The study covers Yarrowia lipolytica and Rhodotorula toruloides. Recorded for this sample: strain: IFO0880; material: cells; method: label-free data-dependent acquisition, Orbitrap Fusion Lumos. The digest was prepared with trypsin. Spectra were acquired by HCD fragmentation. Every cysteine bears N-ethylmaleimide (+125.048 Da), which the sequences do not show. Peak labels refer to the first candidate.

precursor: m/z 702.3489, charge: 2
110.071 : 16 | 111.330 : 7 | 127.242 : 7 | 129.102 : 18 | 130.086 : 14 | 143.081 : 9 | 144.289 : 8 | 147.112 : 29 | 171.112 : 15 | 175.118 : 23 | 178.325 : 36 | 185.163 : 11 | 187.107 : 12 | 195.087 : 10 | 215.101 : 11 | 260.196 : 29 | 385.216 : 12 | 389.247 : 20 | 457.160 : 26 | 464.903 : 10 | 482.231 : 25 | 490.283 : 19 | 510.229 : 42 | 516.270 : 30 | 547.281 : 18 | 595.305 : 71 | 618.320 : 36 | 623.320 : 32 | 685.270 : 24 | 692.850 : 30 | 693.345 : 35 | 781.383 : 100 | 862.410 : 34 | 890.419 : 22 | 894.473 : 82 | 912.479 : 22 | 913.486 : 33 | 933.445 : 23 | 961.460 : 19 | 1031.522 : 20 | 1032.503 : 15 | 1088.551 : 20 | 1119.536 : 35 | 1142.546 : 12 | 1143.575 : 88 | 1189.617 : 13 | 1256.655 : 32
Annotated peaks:
H immonium 110.07
y1 175.12
a2 187.11
internal GH 195.09
b2 215.10
y3 389.25
b5 510.23
y9^2 516.27
y11^2 595.31
y6 618.32
b6 623.32
p-H2O^2 693.35
y7 781.38
y8 894.47
y9 1031.52
y10 1088.55
y11 1189.62
Putative IDs:
1. DVTGHLYGGDITR [confident]
Chemical formula: C60H94N18O21 | Monoisotopic mass: 1402.6841 Da | Precursor mass error: -0.6 ppm | Share of listed intensity explained: 46% | Backbone bonds with an ion: 8 of 12 | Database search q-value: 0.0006 | Order taken from the database: D1-V2, G8-D10, I11-T12